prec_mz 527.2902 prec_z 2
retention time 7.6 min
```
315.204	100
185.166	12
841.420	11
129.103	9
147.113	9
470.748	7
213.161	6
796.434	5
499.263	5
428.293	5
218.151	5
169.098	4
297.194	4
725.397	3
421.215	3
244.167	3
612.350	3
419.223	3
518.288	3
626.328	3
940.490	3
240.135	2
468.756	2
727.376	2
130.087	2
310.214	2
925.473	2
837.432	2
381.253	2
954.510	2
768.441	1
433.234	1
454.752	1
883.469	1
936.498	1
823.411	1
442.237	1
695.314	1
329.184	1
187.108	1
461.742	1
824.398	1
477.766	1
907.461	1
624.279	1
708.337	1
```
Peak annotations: 185.166 a2 | 841.420 y7 | 129.103 y1-H2O | 147.113 y1 | 470.748 y8++ | 213.161 b2 | 218.151 y2 | 421.215 y7++ | 612.350 y5 | 518.288 precursor-H2O++ | 940.490 y8 | 727.376 y6 | 130.087 y1-NH3 | 823.411 y7-H2O | 329.184 internal-EKA | 461.742 y8-H2O++ | 824.398 y7-NH3 | 907.461 b8 | 708.337 b6
Rank 1: IVNDHEKAK
Conf.: 99%
Elemental formula: C45H76N14O15; Calculated monoisotopic mass: 1052.5615 Da; Share of listed intensity explained: 33%; Bonds covered: 7 of 8; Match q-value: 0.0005; Protein: ACT domain protein (DVU_1612, Q72BM3); Neutral mass: 1052.566 Da; Order not shown by the fragments: H5-E6

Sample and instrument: Species in the dataset: Nitratidesulfovibrio vulgaris str. Hildenborough and Methanococcus maripaludis S2. enzyme=trypsin. Acquisition: HCD on Orbitrap Exploris 480.